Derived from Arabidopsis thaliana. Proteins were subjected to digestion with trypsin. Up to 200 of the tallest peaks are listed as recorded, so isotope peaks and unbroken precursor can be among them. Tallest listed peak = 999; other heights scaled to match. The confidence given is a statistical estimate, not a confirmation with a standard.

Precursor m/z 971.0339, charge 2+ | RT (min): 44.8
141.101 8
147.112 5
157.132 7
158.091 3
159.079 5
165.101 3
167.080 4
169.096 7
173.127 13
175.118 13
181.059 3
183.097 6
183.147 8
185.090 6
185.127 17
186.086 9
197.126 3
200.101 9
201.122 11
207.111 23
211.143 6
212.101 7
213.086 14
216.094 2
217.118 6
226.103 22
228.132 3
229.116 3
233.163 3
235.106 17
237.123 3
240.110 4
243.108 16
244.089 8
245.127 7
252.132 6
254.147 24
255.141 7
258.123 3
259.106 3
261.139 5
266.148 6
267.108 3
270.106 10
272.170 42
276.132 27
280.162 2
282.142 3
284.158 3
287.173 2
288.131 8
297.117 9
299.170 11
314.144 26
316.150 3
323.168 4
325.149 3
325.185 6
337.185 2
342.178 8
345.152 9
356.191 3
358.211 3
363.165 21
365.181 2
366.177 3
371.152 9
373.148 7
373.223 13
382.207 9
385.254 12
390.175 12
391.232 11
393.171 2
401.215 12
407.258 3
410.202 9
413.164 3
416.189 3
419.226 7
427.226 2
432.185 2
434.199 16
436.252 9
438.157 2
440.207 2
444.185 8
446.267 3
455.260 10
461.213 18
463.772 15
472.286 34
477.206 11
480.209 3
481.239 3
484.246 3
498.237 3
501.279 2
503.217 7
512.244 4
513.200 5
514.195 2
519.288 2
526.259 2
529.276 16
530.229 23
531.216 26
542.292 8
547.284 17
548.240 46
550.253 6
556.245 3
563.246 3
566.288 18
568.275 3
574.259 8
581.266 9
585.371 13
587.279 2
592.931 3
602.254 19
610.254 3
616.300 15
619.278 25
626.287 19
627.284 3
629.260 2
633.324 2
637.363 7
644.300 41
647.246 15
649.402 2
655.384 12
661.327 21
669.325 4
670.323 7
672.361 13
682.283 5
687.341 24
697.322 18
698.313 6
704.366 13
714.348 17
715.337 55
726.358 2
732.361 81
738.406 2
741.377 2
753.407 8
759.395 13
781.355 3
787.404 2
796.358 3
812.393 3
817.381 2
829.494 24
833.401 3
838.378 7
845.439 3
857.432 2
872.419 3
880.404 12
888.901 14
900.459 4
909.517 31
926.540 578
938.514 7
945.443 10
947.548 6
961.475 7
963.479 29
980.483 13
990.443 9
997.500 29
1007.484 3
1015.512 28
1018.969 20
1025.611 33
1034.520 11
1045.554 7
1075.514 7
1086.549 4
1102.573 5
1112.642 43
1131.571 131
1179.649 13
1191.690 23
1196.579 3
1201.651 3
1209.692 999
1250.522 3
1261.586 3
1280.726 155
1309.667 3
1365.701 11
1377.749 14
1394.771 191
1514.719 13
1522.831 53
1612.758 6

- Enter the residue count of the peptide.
  18 residues.

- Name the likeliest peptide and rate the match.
  - LASFQNAPSVPPFLSLPR	confident, 99%

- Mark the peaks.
  1209.69 is y11, 926.54 is y8, 1394.77 is y13, 1280.73 is y12, 732.36 is b7, 715.34 is b7-NH3, 1522.83 is y14, 1112.64 is y10, 272.17 is y2, 644.30 is b6-NH3, 472.29 is y4, 1025.61 is y9, 909.52 is y8-NH3, 997.50 is b10-H2O, 1015.51 is b10, 276.13 is int. FQ, 314.14 is int. QNA, 254.15 is b3-H2O, 829.49 is y7, 207.11 is int. SF-CO, 1191.69 is y11-H2O, 363.17 is int. SFQ, 661.33 is b6, 461.21 is int. FQNA, 547.28 is b5, 185.13 is b2, 235.11 is int. SF, 714.35 is b7-H2O, 434.20 is int. ASFQ, 243.11 is int. QN, 529.28 is b5-H2O, 1377.75 is y13-NH3, 173.13 is int. LS-CO, 175.12 is y1, 704.37 is a7, 585.37 is y5, 390.18 is int. FQN, 401.22 is b4-H2O, 385.25 is y3, 477.21 is int. SFQN, 201.12 is int. LS, 391.23 is a4, 455.26 is y4-NH3, 186.09 is int. NA, 345.15 is int. SFQ-H2O, 753.41 is y14-NH3++, 183.15 is int. LP-CO, 342.18 is int. PPF, 141.10 is int. AP-CO, 542.29 is int. PPFLS, 157.13 is a2, 169.10 is int. AP, 419.23 is b4, 255.14 is y2-NH3, 245.13 is int. PF, 266.15 is int. PSV-H2O, 185.09 is int. PS, 211.14 is int. LP, 167.08 is int. PS-H2O, 284.16 is int. PSV, 812.39 is b8-NH3, 358.21 is int. PFL, 197.13 is int. VP, 158.09 is y1-NH3, 519.29 is a5
Looks chimeric with: HDEHQPFVSGNGGVVNTIFITGPDMVPAGFSPETLGR (4+), giving 446.27 is y4, 647.25 is b5, 672.36 is y6, 759.40 is y7, 963.48 is y9, 990.44 is b8, 1034.52 is y10, 1131.57 is y11